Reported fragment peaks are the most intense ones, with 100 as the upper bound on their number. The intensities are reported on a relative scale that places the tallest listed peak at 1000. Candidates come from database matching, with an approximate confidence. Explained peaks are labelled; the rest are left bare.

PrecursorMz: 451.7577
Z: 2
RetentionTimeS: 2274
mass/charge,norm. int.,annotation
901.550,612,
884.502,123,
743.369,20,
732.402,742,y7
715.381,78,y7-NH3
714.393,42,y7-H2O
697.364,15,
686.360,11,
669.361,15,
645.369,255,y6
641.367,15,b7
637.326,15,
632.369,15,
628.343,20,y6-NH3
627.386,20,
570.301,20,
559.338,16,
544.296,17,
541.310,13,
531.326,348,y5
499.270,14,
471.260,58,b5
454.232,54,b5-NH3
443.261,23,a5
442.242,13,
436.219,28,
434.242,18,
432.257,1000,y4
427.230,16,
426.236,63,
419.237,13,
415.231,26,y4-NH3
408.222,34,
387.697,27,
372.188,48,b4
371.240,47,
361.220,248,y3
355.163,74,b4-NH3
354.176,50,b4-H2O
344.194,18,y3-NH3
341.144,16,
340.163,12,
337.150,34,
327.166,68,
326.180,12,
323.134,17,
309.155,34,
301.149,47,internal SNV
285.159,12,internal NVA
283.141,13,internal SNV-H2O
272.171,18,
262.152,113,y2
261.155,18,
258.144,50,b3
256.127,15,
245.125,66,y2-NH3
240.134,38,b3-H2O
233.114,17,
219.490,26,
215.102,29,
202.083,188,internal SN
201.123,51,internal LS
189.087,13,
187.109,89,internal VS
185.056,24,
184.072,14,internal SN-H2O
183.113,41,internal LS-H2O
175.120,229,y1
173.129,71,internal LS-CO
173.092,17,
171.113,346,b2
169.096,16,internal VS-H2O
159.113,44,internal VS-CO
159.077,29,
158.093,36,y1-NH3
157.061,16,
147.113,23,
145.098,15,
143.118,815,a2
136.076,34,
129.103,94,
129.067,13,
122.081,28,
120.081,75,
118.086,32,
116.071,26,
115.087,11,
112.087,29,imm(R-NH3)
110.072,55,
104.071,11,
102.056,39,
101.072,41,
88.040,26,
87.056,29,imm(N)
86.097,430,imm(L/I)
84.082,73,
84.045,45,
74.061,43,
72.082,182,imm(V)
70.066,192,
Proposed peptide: GLSNVAVSR
Est. probability: 99%
Mods: none
Share of listed intensity explained: 71%
Backbone bonds with an ion: 7 of 8
Protein: Rap guanine nucleotide exchange factor 4 (RAPGEF4, Q8WZA2)
Protein positions: 869-877

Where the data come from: Biological source: Homo sapiens. Sample conditions: extract: MHC class I immunoprecipitated peptides. Was there a digestion step? No, the peptides were measured without protease treatment. Source instrument: orbitrap.